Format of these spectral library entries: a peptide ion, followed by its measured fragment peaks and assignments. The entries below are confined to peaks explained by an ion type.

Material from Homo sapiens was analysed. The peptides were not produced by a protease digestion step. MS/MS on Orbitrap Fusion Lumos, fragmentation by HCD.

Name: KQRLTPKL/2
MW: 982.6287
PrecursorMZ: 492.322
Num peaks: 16
260.1963 7 y2+
353.7213 12 b6-H2O++
357.2491 22 y3+
362.7266 13 b6++
413.2609 6 b3+
418.2620 14 b7-NH3++
426.7743 100 b7++
483.3170 19 precursor-H2O++
483.8114 27 precursor-NH3++
599.3980 10 a5+
609.3837 30 b5-H2O+
627.3944 44 b5+
724.4467 17 b6+
727.4843 6 y6+
852.5416 8 b7+
855.5429 14 y7+
Est. probability: 99%

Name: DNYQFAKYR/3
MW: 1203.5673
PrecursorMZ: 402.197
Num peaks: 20
120.0809 26 imm F
136.0758 53 imm Y
175.1190 25 y1+
213.0508 9 b2-NH3+
230.0773 12 b2+
233.6422 9 y3++
269.1608 15 y4++
278.1136 12 internal-NY
292.1292 13 internal-YQ
338.1823 52 y2+
342.6949 29 y5++
398.2112 100 y6-NH3++
406.7247 8 y6++
466.2775 36 y3+
488.2563 9 y7++
536.7645 11 y8-NH3++
537.3139 57 y4+
684.3832 85 y5+
795.4157 14 y6-NH3+
812.4425 14 y6+
Est. probability: 99%

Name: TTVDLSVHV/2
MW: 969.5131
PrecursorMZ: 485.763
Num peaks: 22
110.0714 19 imm H
173.1286 18 internal-TV-CO
175.1078 68 a2+
185.0921 32 b2-H2O+
187.1077 5 internal-SV
201.1236 10 internal-TV
203.1027 52 b2+
215.1026 6 internal-VD
237.1347 10 y2-H2O+
255.1452 100 y2+
284.1607 14 b3-H2O+
316.1503 6 internal-TVD
324.1666 6 internal-SVH
354.2139 12 y3+
437.2516 6 internal-LSVH
441.2460 20 y4+
554.3301 33 y5+
651.3467 23 y6-H2O+
669.3572 90 y6+
750.4144 7 y7-H2O+
768.4255 85 y7+
869.4726 9 y8+
Est. probability: 99%